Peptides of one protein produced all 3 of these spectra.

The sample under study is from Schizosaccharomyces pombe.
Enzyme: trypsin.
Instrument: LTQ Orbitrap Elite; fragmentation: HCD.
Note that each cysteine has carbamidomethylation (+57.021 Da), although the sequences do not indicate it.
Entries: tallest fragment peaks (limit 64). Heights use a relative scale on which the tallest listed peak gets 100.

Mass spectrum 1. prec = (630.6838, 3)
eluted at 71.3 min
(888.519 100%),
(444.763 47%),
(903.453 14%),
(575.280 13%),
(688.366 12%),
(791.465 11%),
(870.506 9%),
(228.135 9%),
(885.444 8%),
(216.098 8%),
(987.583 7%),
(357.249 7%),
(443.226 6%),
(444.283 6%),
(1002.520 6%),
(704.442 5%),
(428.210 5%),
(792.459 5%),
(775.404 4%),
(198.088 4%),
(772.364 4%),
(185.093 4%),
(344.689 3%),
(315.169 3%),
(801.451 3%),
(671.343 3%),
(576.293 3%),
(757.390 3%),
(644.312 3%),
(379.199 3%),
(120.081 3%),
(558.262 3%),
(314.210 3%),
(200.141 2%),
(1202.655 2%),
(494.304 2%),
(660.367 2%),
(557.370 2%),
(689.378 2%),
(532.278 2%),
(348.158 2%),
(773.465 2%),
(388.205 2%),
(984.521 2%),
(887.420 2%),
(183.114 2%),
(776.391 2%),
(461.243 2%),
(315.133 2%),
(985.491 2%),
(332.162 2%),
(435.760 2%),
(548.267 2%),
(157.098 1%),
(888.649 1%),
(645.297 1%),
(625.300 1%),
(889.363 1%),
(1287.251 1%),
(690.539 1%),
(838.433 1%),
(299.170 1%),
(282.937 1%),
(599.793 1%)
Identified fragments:
120.08  imm. F
157.10  int. PS-CO
185.09  int. PS
198.09  int. SQ-H2O
200.14  a2
216.10  int. SQ
228.14  b2
299.17  b3
315.17  int. SQV
332.16  int. PSF
348.16  int. AEF
357.25  y3
428.21  b4
435.76  y8-H2O²⁺
444.28  y4
444.76  y8²⁺
494.30  y9²⁺
532.28  int. PSFIS
557.37  y5
558.26  b5-NH3
575.28  b5
660.37  a6
671.34  b6-NH3
688.37  b6
704.44  y6
757.39  b7-H2O
773.47  y7-H2O
775.40  b7
791.47  y7
870.51  y8-H2O
885.44  b8-H2O
888.52  y8
903.45  b8
984.52  b9-H2O
985.49  b9-NH3
987.58  y9
1002.52  b9
1202.66  y11
Interpretation: LNAEFLSQVPSFISPLK (99%)

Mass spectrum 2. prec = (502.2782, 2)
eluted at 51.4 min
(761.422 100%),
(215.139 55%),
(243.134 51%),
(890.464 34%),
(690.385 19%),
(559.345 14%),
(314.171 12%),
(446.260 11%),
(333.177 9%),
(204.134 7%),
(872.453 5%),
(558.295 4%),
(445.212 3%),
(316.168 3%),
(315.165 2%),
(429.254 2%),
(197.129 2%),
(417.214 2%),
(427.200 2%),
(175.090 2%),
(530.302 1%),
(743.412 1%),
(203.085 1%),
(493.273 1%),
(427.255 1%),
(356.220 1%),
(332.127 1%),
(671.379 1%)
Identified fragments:
175.09  int. AM-CO
203.09  int. AM
204.13  y2
215.14  a2
243.13  b2
314.17  b3
315.17  y3-H2O
316.17  int. AML
332.13  int. EAM
333.18  y3
356.22  int. LLE
417.21  a4
427.20  b4-H2O
429.25  int. AMLL
445.21  b4
446.26  y4
493.27  parent-H2O²⁺
530.30  a5
558.30  b5
559.35  y5
671.38  b6
690.39  y6
743.41  y7-H2O
761.42  y7
872.45  y8-H2O
890.46  y8
Interpretation: LEAMLLEGK (99%)

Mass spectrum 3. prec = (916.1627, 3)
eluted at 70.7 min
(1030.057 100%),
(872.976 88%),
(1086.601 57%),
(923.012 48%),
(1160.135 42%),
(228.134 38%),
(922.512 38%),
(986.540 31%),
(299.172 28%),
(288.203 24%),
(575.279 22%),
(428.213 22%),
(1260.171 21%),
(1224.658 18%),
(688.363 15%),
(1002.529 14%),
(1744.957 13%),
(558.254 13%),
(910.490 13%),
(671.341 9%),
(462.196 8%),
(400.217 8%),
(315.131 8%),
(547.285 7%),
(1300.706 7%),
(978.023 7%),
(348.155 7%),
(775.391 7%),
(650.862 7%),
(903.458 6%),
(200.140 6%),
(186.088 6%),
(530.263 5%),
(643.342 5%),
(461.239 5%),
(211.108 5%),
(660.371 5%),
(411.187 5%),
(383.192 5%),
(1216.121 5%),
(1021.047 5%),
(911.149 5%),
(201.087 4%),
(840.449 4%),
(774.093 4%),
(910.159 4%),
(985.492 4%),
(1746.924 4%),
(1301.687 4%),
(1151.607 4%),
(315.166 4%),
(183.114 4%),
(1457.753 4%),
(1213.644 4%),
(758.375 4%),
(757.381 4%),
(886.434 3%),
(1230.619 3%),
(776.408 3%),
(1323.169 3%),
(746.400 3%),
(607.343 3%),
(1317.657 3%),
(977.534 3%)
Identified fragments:
186.09  int. NA
200.14  a2
201.09  int. AE
211.11  b2-NH3
228.13  b2
288.20  y2
299.17  b3
315.13  int. NAE
315.17  int. SQV
348.16  int. AEF
400.22  a4
411.19  b4-NH3
428.21  b4
461.24  int. AEFL
462.20  int. NAEF
547.29  a5
558.25  b5-NH3
575.28  b5
607.34  y10²⁺
650.86  y11²⁺
660.37  a6
671.34  b6-NH3
688.36  b6
746.40  y6
757.38  b7-H2O
758.38  b7-NH3
775.39  b7
840.45  y22³⁺
872.98  y15²⁺
886.43  b8-NH3
903.46  b8
910.16  parent-H2O³⁺
910.49  parent-NH3³⁺
922.51  y16²⁺
923.01  y16²⁺ 13C
977.53  y17-H2O²⁺
978.02  y17-NH3²⁺
985.49  b9-NH3
986.54  y17²⁺
1002.53  b9
1021.05  y18-H2O²⁺
1030.06  y18²⁺
1086.60  y19²⁺
1160.14  y20²⁺
1224.66  y21²⁺
1260.17  y22²⁺
1300.71  y11
1744.96  y15
Interpretation: LNAEFLSQVPSFISPLKETELDLR (98%)

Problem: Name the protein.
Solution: U2 small nuclear ribonucleoprotein A' (lea1, Q9USX8).

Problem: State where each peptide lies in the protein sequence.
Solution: LNAEFLSQVPSFISPLK (3-19), LNAEFLSQVPSFISPLKETELDLR (3-26), LEAMLLEGK (228-236).

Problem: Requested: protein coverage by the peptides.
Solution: 33 of its 239 residues (14%).